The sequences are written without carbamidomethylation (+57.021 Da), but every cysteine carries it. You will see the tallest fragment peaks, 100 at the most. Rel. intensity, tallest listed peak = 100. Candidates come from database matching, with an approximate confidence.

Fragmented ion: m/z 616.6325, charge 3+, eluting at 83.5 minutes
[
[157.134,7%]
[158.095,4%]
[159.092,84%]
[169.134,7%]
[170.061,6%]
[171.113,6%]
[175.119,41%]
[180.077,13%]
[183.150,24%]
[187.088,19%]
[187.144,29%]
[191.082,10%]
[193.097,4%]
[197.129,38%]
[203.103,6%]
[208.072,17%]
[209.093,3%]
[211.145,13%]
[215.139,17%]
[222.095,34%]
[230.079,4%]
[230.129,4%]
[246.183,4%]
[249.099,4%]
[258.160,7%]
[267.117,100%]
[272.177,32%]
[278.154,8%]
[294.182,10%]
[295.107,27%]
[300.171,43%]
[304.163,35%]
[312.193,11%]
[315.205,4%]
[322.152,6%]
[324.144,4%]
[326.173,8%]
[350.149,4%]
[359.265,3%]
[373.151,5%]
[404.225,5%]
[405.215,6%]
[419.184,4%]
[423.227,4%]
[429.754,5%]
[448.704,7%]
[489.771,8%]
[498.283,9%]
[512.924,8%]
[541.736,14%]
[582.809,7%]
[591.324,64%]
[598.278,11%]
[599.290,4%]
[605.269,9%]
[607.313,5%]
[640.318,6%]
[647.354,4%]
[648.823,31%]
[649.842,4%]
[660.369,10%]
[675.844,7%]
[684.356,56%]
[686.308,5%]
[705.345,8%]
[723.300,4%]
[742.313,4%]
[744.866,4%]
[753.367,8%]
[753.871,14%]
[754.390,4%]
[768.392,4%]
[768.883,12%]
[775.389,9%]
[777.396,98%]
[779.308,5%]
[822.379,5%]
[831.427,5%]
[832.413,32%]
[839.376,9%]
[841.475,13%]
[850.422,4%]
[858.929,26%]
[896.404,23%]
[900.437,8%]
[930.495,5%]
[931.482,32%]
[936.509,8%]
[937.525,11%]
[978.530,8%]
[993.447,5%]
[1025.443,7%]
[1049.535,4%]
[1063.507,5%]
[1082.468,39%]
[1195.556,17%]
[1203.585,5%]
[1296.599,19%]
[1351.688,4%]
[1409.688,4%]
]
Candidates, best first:
* MYWADWHSRPVIMR, probability 0.99
Modifications: none
Elemental formula: C85H122N24O19S2
Monoisotopic mass: 1846.8759 Da
Explained intensity: 42%
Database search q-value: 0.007
Order not shown by the fragments: A4-D5, S8-M13
Peaks accounted for: 158.095 [y1-NH3]; 159.092 [W immonium]; 169.134 [int(PV-CO)]; 175.119 [y1]; 197.129 [int(PV)]; 267.117 [a2]; 324.144 [int(WH)]; 350.149 [int(YW)]; 373.151 [int(WAD)]; 429.754 [y7++]; 489.771 [y8-NH3++]; 498.283 [y8++]; 582.809 [y9-NH3++]; 591.324 [y9++]; 640.318 [y10-NH3++]; 675.844 [y11-NH3++]; 684.356 [y11++]; 768.392 [y12-H2O++]; 768.883 [y12-NH3++]; 777.396 [y12++]; 841.475 [y7-NH3]; 850.422 [y13-NH3++]; 858.929 [y13++]; 978.530 [y8-NH3]
Probably co-isolated: ITEPLTLGEGPHWDER, charge 3, m/z 617.31; its peaks: 215.139 [b2]; 304.163 [y2]; 605.269 [y4]; 839.376 [y6]; 896.404 [y7]; 1025.443 [y8]; 1082.468 [y9]; 1195.556 [y10]; 1296.599 [y11]; 1409.688 [y12]

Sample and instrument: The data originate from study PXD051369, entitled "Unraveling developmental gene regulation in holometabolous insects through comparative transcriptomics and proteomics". Sampled organism(s): Bombyx mori. The sample: material: whole animal; time: egg, freshly laid (white); stage: egg. The digestion used trypsin. Which instrument and fragmentation? Orbitrap Exploris 480 and HCD.